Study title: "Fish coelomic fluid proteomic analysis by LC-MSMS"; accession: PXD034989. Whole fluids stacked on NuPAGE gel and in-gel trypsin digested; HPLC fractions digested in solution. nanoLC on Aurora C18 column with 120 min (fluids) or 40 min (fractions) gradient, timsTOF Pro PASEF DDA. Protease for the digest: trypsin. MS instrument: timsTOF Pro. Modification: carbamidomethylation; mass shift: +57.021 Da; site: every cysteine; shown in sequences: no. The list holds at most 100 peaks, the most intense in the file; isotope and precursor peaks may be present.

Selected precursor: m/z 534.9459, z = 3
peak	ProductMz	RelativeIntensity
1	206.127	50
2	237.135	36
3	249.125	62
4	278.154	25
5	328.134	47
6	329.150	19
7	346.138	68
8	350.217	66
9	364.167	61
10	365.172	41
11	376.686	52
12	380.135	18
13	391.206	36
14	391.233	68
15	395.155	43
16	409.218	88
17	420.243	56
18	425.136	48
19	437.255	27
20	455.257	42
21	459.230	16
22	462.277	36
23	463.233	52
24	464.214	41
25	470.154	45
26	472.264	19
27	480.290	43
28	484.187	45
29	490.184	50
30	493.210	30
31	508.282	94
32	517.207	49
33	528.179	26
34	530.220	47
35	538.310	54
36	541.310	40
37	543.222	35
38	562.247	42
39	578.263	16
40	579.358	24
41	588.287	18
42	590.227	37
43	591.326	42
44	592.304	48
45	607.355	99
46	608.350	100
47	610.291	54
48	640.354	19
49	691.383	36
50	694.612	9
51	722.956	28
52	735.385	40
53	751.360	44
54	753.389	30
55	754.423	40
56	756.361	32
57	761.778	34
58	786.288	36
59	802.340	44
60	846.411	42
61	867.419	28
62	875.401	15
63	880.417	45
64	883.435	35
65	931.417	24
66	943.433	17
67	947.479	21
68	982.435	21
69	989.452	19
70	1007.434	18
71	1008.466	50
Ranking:
1. VHLSAVNENTFLMK (prob. 0.99)
Modifications: none; Formula: C71H115N19O21S; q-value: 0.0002; Protein: Vitellogenin domain-containing protein (LOC109050330, A0A8C1Z631); Protein positions: 59-72
Fragment assignments:
  237.135 b2
  278.154 y2
  350.217 b3
  391.233 y3
  437.255 b4
  480.290 a5
  508.282 b5
  538.310 y4
  579.358 a6
  607.355 b6
  735.385 y6-18
  753.389 y6